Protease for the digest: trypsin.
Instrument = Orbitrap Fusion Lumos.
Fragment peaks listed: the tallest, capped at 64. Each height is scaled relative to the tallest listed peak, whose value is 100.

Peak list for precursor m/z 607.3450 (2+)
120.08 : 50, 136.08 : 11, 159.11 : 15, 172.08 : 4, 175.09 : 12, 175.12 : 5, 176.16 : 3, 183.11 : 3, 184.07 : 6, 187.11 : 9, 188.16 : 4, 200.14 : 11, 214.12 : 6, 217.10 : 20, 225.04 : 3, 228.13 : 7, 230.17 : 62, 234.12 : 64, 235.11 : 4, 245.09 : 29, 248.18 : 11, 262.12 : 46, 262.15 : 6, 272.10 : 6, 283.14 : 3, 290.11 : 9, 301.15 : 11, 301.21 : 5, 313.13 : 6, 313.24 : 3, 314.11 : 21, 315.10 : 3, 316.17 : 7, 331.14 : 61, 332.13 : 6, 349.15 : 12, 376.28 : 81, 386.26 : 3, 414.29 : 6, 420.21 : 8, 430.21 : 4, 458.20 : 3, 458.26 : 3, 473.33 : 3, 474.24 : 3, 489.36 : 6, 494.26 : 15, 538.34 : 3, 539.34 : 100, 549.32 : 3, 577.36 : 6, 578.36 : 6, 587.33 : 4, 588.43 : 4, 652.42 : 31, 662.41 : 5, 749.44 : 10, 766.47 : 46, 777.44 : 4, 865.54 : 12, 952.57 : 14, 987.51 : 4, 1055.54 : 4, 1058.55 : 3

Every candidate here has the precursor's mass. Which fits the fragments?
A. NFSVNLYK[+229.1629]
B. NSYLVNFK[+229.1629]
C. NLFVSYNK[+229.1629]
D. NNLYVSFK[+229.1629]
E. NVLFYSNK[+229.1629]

(A)

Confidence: confident
Peak annotations:
* 376.28 = y1
* 539.34 = y2
* 652.42 = y3
* 766.47 = y4
* 865.54 = y5
* 952.57 = y6
* 262.12 = b2
* 349.15 = b3
* 749.44 = y4-NH3
* 245.09 = b2-NH3
* 331.14 = b3-H2O
* 332.13 = b3-NH3
* 430.21 = b4-H2O
* 234.12 = a2
* 159.11 = internal SV-CO
* 187.11 = internal SV
* 200.14 = internal NL-CO
* 214.12 = internal VN
* 217.10 = internal FS-H2O
* 228.13 = internal NL
* 235.11 = internal FS
* 283.14 = internal SVN-H2O
* 301.15 = internal SVN
* 120.08 = Imm-F
* 136.08 = Imm-Y
* 230.17 = cleaved tag